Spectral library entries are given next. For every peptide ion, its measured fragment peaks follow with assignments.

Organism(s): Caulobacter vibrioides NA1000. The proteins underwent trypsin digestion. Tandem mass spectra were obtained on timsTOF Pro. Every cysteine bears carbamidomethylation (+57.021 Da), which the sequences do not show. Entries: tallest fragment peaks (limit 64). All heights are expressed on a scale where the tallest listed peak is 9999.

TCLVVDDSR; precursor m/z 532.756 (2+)
{214.149, 314}
{227.045, 1031}
{229.101, 1838}
{234.094, 852} <a2>
{262.071, 1637}
{262.086, 2759} <b2>
{262.148, 785} <y2>
{264.169, 852}
{274.121, 1367}
{284.160, 3498}
{306.128, 919}
{312.156, 1256}
{317.139, 2152}
{330.165, 762}
{375.165, 1479} <b3>
{375.178, 875}
{377.174, 1144} <y3>
{377.380, 650}
{388.707, 1233}
{416.202, 986}
{429.195, 785} <VVDD internal>
{455.281, 964}
{457.802, 1300}
{478.259, 897}
{478.744, 1367}
{482.232, 1972} <y8++>
{492.210, 1300} <y4>
{492.463, 314}
{493.216, 1300}
{494.208, 986}
{523.295, 1188}
{524.273, 471}
{524.781, 1300}
{530.247, 471}
{555.301, 605} <b5-H2O>
{569.273, 1435}
{573.258, 359} <y5-H2O>
{585.201, 829}
{591.253, 1412}
{591.284, 4126} <y5>
{625.835, 942}
{654.345, 1412}
{670.257, 695}
{690.333, 7914}
{690.340, 6659} <y6>
{690.357, 3923}
{691.373, 359}
{701.322, 605}
{711.486, 807}
{769.353, 964}
{769.397, 807}
{770.398, 1233}
{787.368, 1076}
{803.419, 2466} <y7>
{803.437, 9999}
{805.420, 493}
{825.369, 919}
{936.432, 673}
{963.488, 875}
{965.451, 381}
{972.464, 1367}
Assignment confidence: secure

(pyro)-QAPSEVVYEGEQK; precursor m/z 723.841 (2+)
{199.070, 383}
{258.143, 313} <y2-NH3>
{276.175, 282}
{280.123, 574}
{280.133, 494} <b3>
{280.141, 287}
{281.078, 383}
{287.139, 319}
{293.113, 308} <YE internal>
{296.115, 1158}
{296.130, 361}
{314.124, 452}
{314.136, 2822} <PSE internal>
{349.143, 717}
{349.152, 537} <b4-H2O>
{367.195, 483}
{385.203, 664}
{386.216, 377}
{404.192, 287}
{413.194, 287}
{413.206, 1705}
{450.193, 600}
{461.234, 4150} <y4>
{478.193, 3852} <b5-H2O>
{496.202, 5292} <b5>
{498.218, 308}
{512.268, 754} <PSEVV internal>
{551.253, 372}
{567.279, 494} <a6>
{568.264, 324}
{572.276, 324} <y5-H2O>
{590.279, 3066} <y5>
{591.270, 430}
{595.249, 351}
{595.271, 5024} <b6>
{632.758, 276}
{632.809, 3103} <y11++>
{633.759, 436}
{652.317, 308}
{661.847, 313}
{670.266, 324}
{676.333, 462} <b7-H2O>
{694.337, 4038} <b7>
{706.839, 340}
{715.364, 467}
{736.318, 308} <y6-NH3>
{753.308, 515}
{753.342, 8539} <y6>
{754.283, 292}
{763.317, 319}
{804.360, 521}
{824.100, 383}
{834.385, 1127} <y7-H2O>
{852.410, 9999} <y7>
{853.374, 1131}
{853.445, 436}
{951.461, 3086} <y8>
{952.490, 664}
{953.488, 2147}
{1080.518, 372} <y9>
{1081.527, 372} <y9 13C>
{1167.549, 547} <y10>
{1246.587, 1605} <y11-H2O>
{1265.597, 4416}
Assignment confidence: secure

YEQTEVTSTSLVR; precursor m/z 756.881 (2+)
{255.181, 2005}
{265.118, 2407} <a2>
{315.125, 1636}
{323.170, 1728}
{342.096, 1142}
{352.115, 1296}
{370.199, 1203}
{376.100, 2314}
{387.271, 3549} <y3>
{393.176, 1203} <a3>
{421.175, 4785} <b3>
{442.194, 1789}
{453.220, 1728}
{458.223, 2253} <QTEV internal>
{459.206, 1266}
{471.197, 1327}
{474.299, 1173} <y4>
{475.307, 1420}
{476.205, 1296}
{504.215, 2130} <b4-H2O>
{504.289, 1049}
{506.614, 1327}
{541.267, 957}
{563.281, 1420}
{575.357, 1389} <y5>
{581.270, 1111}
{595.312, 1944}
{597.772, 2900}
{602.221, 1882}
{602.319, 3147} <y11-NH3++>
{611.326, 3364}
{633.235, 1019}
{634.251, 1266}
{640.099, 1111}
{657.783, 2346}
{661.372, 4353}
{662.385, 5956} <y6>
{672.727, 1203}
{676.358, 1975}
{705.274, 1019}
{715.415, 1357}
{739.877, 1482}
{747.883, 3056} <prec-H2O++>
{750.331, 7284} <b6>
{750.367, 1111}
{754.307, 2253}
{760.373, 1173}
{763.437, 9999} <y7>
{764.427, 4382}
{765.727, 1173}
{798.263, 1266}
{862.502, 8085} <y8>
{899.386, 1389}
{961.483, 1666}
{971.475, 1235}
{992.550, 1482}
{1014.582, 1049}
{1093.607, 1203}
{1094.583, 2746}
{1109.468, 1049} <b10-NH3>
{1170.616, 895}
{1221.650, 6205}
{1357.671, 1080}
{1511.747, 4846}
Assignment confidence: secure

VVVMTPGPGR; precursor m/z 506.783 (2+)
{293.162, 826}
{295.144, 656}
{298.210, 928} <b3>
{310.139, 588}
{315.154, 611}
{316.152, 837}
{318.655, 882}
{320.058, 769}
{323.131, 916}
{332.165, 668} <VMT internal>
{333.979, 600}
{336.191, 600}
{362.174, 577}
{362.651, 781}
{370.615, 803}
{384.205, 1731}
{385.125, 746}
{393.143, 961}
{398.707, 995} <y8-H2O++>
{402.246, 679}
{403.245, 1289}
{424.151, 837}
{426.666, 668}
{432.175, 1199}
{443.273, 746}
{446.673, 656}
{450.678, 656}
{456.698, 758}
{458.266, 713}
{462.180, 713}
{464.224, 690}
{465.710, 837}
{472.287, 577}
{480.727, 611}
{482.712, 1063}
{483.256, 1165}
{483.270, 2702} <y5>
{484.603, 690}
{484.722, 1776}
{489.281, 950}
{490.231, 746}
{490.715, 713}
{496.188, 588}
{498.257, 724}
{498.278, 826} <prec-NH3++>
{499.728, 690}
{517.238, 781}
{523.238, 1289}
{584.311, 3020} <y6>
{600.328, 577}
{630.360, 837}
{649.305, 1323}
{683.332, 600}
{684.272, 588}
{697.348, 826} <y7-H2O>
{704.403, 916}
{710.793, 690}
{715.353, 4367} <y7>
{745.469, 1199}
{750.366, 611}
{799.338, 713}
{814.422, 9999} <y8>
{899.360, 611}
{913.496, 1471} <y9>
Assignment confidence: secure

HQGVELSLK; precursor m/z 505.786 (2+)
{260.196, 198} <y2>
{266.122, 420} <b2>
{305.135, 123} <b3-H2O>
{336.174, 114}
{347.228, 392} <y3>
{367.684, 103} <b7-NH3++>
{376.192, 150} <b7++>
{391.705, 150}
{400.717, 402}
{414.201, 177} <QGVE internal>
{422.217, 274} <b4>
{429.234, 104} <VELS internal>
{458.261, 149}
{460.313, 169} <y4>
{461.321, 263}
{462.315, 143}
{483.246, 112}
{489.268, 239}
{499.292, 108}
{551.258, 721} <b5>
{589.355, 397} <y5>
{614.803, 124}
{636.346, 380} <a6>
{664.341, 257} <b6>
{665.343, 431}
{688.419, 192} <y6>
{692.361, 270}
{703.378, 305}
{717.335, 182}
{733.354, 692} <b7-H2O>
{745.447, 2583} <y7>
{751.369, 521} <b7>
{800.417, 162}
{801.429, 198}
{810.405, 138}
{836.470, 391}
{846.445, 260} <b8-H2O>
{847.425, 114} <b8-NH3>
{856.470, 545} <y8-NH3>
{864.460, 398} <b8>
{873.506, 983} <y8>
{875.486, 138}
{882.481, 120}
{975.524, 413}
{993.547, 227}
{1010.562, 9999} <prec>
Assignment confidence: secure

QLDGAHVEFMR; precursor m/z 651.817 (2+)
{306.157, 145} <y2>
{339.163, 289} <b3-H2O>
{372.151, 211}
{397.170, 275} <b4-NH3>
{445.222, 117} <y7++>
{453.214, 191}
{453.230, 450} <y3>
{468.208, 191} <b5-NH3>
{485.236, 116} <b5>
{577.275, 257}
{582.271, 742} <y4>
{604.283, 111} <b6-H2O>
{605.266, 505} <b6-NH3>
{622.290, 201} <b6>
{642.805, 5400} <prec-H2O++>
{681.336, 956} <y5>
{704.333, 104} <b7-NH3>
{818.396, 1476} <y6>
{833.388, 100} <b8-NH3>
{889.432, 272} <y7>
{946.454, 922}
{946.458, 257} <y8>
{980.445, 175} <b9-NH3>
{1061.482, 1695} <y9>
{1111.488, 103} <b10-NH3>
{1174.562, 579} <y10>
{1184.555, 179}
{1267.596, 446}
{1284.601, 9999}
{1302.624, 4770} <prec>
{1305.709, 214}
Assignment confidence: secure